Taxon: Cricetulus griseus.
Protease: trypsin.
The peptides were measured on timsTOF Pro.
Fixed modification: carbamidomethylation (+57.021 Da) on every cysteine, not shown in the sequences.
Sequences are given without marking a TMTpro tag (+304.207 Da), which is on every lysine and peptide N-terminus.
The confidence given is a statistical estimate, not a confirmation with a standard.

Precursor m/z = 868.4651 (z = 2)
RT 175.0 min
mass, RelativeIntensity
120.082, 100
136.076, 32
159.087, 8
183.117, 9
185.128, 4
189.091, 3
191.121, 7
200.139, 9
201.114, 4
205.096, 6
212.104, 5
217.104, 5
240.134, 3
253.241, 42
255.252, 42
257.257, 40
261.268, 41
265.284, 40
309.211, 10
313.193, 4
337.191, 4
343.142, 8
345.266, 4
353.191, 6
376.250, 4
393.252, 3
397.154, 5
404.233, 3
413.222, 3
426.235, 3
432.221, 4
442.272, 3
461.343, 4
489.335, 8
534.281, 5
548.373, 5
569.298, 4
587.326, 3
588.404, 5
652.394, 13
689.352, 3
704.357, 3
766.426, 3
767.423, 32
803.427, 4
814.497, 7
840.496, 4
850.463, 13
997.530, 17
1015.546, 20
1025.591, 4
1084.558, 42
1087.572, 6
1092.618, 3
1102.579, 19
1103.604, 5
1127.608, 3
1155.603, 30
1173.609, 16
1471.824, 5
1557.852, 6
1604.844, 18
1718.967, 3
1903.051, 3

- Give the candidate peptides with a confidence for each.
  ALYDTFSAFGNIL (confident)

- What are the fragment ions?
  120.082 = Imm-F | 136.076 = Imm-Y | 205.096 = FG internal | 376.250 = b1 | 432.221 = FGNI internal | 461.343 = a2 | 489.335 = b2 | 652.394 = b3 | 704.357 = y7-NH3 | 767.423 = b4 | 850.463 = b5-H2O | 997.530 = b6-H2O | 1015.546 = b6 | 1084.558 = b7-H2O | 1102.579 = b7 | 1155.603 = b8-H2O | 1173.609 = b8 | 1604.844 = b12

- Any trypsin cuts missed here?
  None.

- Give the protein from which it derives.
  Polyadenylate-binding protein (Pabpc4, A0A8C2MFB6), residues 114 to 126; it is shared, with other genes numbering 8.